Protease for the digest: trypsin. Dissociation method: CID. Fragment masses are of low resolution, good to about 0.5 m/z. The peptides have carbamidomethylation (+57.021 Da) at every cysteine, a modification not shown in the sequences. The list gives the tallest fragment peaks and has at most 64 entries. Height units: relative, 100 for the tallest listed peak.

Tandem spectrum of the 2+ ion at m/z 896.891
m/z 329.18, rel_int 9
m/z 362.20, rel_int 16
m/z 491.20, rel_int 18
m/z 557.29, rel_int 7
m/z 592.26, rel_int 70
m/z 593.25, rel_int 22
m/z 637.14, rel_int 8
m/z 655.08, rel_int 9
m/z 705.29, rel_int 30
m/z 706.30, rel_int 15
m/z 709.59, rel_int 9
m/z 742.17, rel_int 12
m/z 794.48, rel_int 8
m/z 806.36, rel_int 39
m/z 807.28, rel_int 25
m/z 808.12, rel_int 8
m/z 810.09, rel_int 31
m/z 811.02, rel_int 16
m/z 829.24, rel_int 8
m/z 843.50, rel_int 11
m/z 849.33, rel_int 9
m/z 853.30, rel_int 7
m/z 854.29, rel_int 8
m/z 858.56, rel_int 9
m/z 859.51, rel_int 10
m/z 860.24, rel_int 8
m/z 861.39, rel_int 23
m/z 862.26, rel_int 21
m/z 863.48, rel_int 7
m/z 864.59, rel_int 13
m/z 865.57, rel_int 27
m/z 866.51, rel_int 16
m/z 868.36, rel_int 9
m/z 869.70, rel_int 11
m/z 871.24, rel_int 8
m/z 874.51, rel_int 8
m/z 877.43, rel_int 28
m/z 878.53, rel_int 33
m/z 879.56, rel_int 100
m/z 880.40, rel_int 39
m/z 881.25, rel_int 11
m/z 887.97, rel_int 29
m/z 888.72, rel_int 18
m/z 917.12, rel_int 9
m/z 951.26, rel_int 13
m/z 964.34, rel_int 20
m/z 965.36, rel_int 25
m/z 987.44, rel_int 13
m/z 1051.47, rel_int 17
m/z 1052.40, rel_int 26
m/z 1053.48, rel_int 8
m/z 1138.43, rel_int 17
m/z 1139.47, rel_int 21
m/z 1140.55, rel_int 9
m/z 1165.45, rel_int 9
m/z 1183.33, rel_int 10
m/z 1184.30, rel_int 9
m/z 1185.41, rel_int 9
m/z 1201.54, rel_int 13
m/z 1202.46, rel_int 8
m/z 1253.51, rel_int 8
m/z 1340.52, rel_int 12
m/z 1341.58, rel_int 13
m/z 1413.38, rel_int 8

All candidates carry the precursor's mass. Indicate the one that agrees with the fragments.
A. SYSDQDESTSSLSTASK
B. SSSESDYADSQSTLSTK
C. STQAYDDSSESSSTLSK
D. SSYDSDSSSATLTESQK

D, i.e. SSYDSDSSSATLTESQK. Matched b and y ion counts: 3 for A, 3 for B, 3 for C and 18 for D.

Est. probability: 0.99
Identified fragments:
362.20  y3
491.20  y4
592.26  y5
705.29  y6
806.36  y7
877.43  y8
964.34  y9
1051.47  y10
1138.43  y11
1253.51  y12
1340.52  y13
810.09  y15²⁺
853.30  y16²⁺
655.08  b6
742.17  b7
829.24  b8
987.44  b10
1201.54  b12
860.24  y8-NH3
637.14  b6-H2O
1183.33  b12-H2O
887.97  parent-H2O²⁺
593.25  y5 iso1
706.30  y6 iso1
807.28  y7 iso1
1184.30  b12-H2O iso1
1202.46  b12 iso1